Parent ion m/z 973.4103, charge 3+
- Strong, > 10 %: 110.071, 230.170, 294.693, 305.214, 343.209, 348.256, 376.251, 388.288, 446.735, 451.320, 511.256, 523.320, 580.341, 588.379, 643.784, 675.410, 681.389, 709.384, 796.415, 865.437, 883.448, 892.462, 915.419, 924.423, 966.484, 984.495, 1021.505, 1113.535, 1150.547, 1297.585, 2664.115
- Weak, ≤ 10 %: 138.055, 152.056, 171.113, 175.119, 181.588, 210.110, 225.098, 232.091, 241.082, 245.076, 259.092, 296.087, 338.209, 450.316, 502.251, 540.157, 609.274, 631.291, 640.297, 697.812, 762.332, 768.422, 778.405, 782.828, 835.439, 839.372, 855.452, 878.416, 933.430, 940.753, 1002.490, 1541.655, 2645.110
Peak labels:
451.320 y1
588.379 y2
294.693 y2²⁺
675.410 y3
338.209 y3²⁺
835.439 y4
892.462 y5
446.735 y5²⁺
1021.505 y6
511.256 y6²⁺
1150.547 y7
640.297 y8²⁺
697.812 y9²⁺
762.332 y10²⁺
376.251 b1
523.320 b2
580.341 b3
709.384 b4
796.415 b5
883.448 b6
984.495 b7
1113.535 b8
502.251 y6-H2O²⁺
631.291 y8-H2O²⁺
778.405 b5-H2O
865.437 b6-H2O
966.484 b7-H2O
1297.585 b10-H3PO4
1541.655 b12-H3PO4
348.256 a1
681.389 a4
768.422 a5
855.452 a6
940.753 precursor-H3PO4³⁺
225.098 internal-SH
241.082 internal-EE-H2O
245.076 internal-DE
259.092 internal-EE
110.071 imm(H)
305.214 intact tag
Assignment: [+304.2071]-AFGESSTES[+79.9663]DEDEEEGC[+57.0215]SHK[+304.2071]
Chance of being right: 99%
Modified residues: a TMTpro tag on the N-terminus, phosphorylation on S9, carbamidomethylation on C17 and a TMTpro tag on K20; Calculated mass: 2917.2094 Da; Error: -0.1 ppm; Intensity explained: 73%; Protein match: E3 ubiquitin-protein ligase PPP1R11 (Ppp1r11, Q8K1L5); Position in protein: 74-93; Species: Mus musculus; Measured neutral mass: 2917.209 Da; Order not shown by the fragments: S9-D10

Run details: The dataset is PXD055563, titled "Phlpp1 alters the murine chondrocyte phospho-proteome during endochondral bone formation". Source species: Mus musculus. The enzyme used for digestion was trypsin. Acquisition was done on Orbitrap Fusion Lumos.